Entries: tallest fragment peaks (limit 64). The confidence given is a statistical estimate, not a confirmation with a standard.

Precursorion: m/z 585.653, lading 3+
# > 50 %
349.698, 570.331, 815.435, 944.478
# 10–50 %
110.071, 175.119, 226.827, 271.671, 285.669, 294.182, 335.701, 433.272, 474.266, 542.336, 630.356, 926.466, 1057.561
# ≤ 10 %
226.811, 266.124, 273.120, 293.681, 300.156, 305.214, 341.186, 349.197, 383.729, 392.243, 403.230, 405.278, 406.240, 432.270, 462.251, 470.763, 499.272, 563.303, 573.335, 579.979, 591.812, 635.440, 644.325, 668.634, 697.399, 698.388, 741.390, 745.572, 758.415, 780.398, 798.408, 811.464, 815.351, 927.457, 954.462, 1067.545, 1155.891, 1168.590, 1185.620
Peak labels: y(1) (175.119); y(3) (403.230); y(4) (474.266); y(5) (573.335); y(6) (630.356); y(7) (758.415); y(8) (815.435); y(9) (944.478); y(10) (1057.561); y(11) (1185.620); b(1) (433.272); b(2) (570.331); b(2) 2+ (285.669); b(3) (698.388); b(3) 2+ (349.698); b(4) 2+ (406.240); b(5) 2+ (470.763); b(6) 2+ (499.272); b(7) 2+ (563.303); b(8) 2+ (591.812); y(2)-NH3 (273.120); y(7)-NH3 (741.390); y(8)-NH3 (798.408); y(9)-H2O (926.466); y(9)-NH3 (927.457); y(11)-NH3 (1168.590); b(3)-NH3 2+ (341.186); b(5)-NH3 2+ (462.251); a(1) (405.278); a(2) (542.336); prec-NH3 3+ (579.979); HQ internal (266.124); IEG internal (300.156); imm(H) (110.071); tag ion (305.214)
Possible peptides:
* (+304.21)-QHQIEGQGVALDR	99%
Modifications: a TMTpro tag on the N-terminus
Elemental formula: C68[13C]7H124N22[15N]2O24
Theoretical neutral mass: 1753.9396 Da
Organism: Bdellovibrio bacteriovorus
Neutral mass: 1753.937 Da

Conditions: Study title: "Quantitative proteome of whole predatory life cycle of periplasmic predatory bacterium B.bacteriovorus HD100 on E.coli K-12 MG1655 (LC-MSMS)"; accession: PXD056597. Biological source: Bdellovibrio bacteriovorus HD100. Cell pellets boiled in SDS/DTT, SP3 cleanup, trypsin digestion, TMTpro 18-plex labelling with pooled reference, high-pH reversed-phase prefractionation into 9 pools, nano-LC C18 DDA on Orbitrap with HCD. Experimental condition: strain: HD100 and K-12 MG1655; material: cell pellet; genotype: wild type; medium: Ca/HEPES buffer. Protein cleavage by trypsin. The spectra were recorded on Orbitrap Fusion Lumos.